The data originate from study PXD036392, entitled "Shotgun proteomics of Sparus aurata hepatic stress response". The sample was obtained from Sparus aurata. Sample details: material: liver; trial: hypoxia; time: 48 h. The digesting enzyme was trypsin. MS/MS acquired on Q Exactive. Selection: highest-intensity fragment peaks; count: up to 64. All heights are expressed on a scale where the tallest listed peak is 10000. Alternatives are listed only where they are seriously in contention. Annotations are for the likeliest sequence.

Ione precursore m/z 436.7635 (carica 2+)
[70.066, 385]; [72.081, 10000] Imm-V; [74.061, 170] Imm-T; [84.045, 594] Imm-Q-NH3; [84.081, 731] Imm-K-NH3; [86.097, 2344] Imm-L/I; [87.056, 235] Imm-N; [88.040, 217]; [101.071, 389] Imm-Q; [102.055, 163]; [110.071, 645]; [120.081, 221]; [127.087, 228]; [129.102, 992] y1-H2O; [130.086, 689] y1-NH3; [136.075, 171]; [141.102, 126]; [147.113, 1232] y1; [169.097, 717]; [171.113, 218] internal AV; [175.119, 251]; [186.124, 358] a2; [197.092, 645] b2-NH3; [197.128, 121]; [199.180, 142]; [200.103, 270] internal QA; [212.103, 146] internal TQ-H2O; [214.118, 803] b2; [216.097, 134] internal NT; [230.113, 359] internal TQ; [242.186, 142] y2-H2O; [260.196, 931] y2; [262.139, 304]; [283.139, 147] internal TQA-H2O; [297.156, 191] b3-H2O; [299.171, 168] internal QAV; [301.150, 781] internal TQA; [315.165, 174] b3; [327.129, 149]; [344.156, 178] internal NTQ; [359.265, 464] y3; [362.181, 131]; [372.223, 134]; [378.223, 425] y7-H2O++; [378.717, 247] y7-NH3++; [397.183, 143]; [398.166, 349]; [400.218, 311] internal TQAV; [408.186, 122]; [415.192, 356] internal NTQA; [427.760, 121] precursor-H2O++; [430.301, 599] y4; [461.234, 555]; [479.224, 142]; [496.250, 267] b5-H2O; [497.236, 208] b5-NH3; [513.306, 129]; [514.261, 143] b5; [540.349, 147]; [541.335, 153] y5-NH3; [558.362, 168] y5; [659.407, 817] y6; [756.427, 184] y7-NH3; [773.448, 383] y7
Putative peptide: VNTQAVLK
Probability correct: 0.99
Alternative assignments: none
PTMs: none
Molecular formula: C38H69N11O12
Error: -0.3 ppm
Backbone bonds with an ion: 7 of 7
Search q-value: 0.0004
Taxon: Sparus aurata
Precursor neutral mass: 871.512 Da